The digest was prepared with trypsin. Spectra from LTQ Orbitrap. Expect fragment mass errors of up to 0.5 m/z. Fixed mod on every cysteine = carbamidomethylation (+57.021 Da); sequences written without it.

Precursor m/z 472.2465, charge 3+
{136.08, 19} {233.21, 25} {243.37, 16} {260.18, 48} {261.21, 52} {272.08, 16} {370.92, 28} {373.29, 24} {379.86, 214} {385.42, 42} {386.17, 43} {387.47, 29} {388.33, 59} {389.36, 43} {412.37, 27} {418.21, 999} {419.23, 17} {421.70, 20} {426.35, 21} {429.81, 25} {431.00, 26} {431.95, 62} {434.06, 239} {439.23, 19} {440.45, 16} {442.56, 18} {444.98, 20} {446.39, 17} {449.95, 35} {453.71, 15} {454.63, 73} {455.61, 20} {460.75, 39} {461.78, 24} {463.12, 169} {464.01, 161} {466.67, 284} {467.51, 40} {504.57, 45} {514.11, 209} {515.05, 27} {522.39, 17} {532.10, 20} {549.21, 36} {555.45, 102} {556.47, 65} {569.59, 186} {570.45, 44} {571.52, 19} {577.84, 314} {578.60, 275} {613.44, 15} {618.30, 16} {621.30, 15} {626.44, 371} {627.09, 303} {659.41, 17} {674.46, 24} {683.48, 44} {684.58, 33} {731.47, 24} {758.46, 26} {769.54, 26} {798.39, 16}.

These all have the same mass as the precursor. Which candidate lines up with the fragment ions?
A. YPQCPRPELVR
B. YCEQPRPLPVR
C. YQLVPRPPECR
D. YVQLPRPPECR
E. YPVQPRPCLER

Candidate A. Matched b and y ions: 15 for A, 7 for B, 4 for C, 4 for D and 9 for E.

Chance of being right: 0.99
Identified fragments:
* 418.21 = y10^3
* 626.44 = y10^2
* 577.84 = y9^2
* 466.67 = precursor-18^3
* 434.06 = y7^2
* 514.11 = y8^2
* 261.21 = b2
* 385.42 = y6^2
* 549.21 = b4
* 387.47 = y3
* 769.54 = y6
* 233.21 = a2